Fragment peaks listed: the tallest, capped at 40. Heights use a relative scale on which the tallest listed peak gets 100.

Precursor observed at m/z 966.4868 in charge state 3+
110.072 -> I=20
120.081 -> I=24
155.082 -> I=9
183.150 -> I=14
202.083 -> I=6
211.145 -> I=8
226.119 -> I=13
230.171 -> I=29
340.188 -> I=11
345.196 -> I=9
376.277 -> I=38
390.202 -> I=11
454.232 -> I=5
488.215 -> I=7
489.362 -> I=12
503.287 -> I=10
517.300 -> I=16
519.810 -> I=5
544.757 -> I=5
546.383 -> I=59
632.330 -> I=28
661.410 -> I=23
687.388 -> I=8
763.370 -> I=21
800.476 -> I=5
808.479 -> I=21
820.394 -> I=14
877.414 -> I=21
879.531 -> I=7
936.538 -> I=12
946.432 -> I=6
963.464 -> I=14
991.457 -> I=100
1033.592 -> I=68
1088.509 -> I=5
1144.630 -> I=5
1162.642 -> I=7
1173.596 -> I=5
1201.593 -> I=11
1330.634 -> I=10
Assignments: 376.277 -> y1 +K(+229.16), 489.362 -> y2 +L, 546.383 -> y3 +G, 661.410 -> y4 +D, 808.479 -> y5 +F, 936.538 -> y7 +GA, 1033.592 -> y8 +P, 517.300 -> y8++, 1162.642 -> y9 +E, 390.202 -> b1 +(+229.16)-C(+57.02), 503.287 -> b2 +I, 632.330 -> b3 +E, 763.370 -> b4 +M, 820.394 -> b5 +G, 877.414 -> b6 +G, 991.457 -> b7 +N, 1088.509 -> b8 +P, 1201.593 -> b9 +L, 1330.634 -> b10 +E, 1144.630 -> y9-H2O, 963.464 -> a7, 1173.596 -> a9, 155.082 -> internal PG, 183.150 -> internal PL-CO, 202.083 -> internal NS, 211.145 -> internal PL, 226.119 -> internal PGA, 340.188 -> internal PLE, 454.232 -> internal NPLE, 488.215 -> internal PGAFD, 120.081 -> F immonium, 230.171 -> whole tag
Putative peptide: (+229.16)-C(+57.02)IEMGGNPLENSGFEPGAFDGLK(+229.16) - firm
Formula: C121[13C]8H199N29[15N]2O40S2; Monoisotopic mass: 2896.4141 Da; Intensity explained: 91%; Backbone bonds with an ion: 18 of 22; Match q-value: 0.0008; Protein: Biglycan (BGN, P21810); Position in protein: 187-209; Protein's organism: Homo sapiens; Precursor neutral mass: 2896.439 Da; Cleavage: one end was not made by the enzyme; Residues whose order the peaks leave open: N11-F14, G17-A18

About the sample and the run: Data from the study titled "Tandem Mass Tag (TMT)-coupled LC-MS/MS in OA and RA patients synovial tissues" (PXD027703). In terms of species, the sample is from Homo sapiens. Sample conditions: run type: fraction series; material: synovial tissue; mixed groups: rheumatoid arthritis pools and osteoarthritis pools; extract: high pH reversed-phase peptide fraction. Protease: trypsin. These are HCD spectra acquired on Q Exactive.